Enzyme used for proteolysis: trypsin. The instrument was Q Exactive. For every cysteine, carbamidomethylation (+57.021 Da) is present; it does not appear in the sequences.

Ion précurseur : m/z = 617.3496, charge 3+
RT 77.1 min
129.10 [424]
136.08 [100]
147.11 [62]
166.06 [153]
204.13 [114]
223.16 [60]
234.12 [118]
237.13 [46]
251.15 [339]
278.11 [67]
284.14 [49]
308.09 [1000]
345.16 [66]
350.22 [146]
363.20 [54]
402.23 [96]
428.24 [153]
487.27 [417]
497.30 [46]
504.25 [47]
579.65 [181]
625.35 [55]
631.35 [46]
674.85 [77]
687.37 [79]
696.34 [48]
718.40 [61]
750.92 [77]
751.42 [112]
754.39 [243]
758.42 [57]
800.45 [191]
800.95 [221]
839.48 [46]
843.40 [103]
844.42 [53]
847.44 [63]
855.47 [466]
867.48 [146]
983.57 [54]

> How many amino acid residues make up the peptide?
The peptide is 16 residues long.

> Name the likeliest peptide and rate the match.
{"IHVFQELKPASIPWGK": "firm"}

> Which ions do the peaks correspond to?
{"855.47": "y8", "129.10": "y1-H2O", "487.27": "y4", "251.15": "b2", "754.39": "b6", "800.95": "y14^2+ isotope", "800.45": "y14^2+", "579.65": "y15^3+", "428.24": "y8^2+", "867.48": "b7", "350.22": "b3", "204.13": "y2", "751.42": "y13^2+ isotope", "750.92": "y13^2+", "147.11": "y1", "223.16": "a2", "758.42": "y7", "625.35": "b5", "983.57": "y9", "284.14": "PW internal", "504.25": "VFQE internal", "237.13": "HV internal", "839.48": "a7"}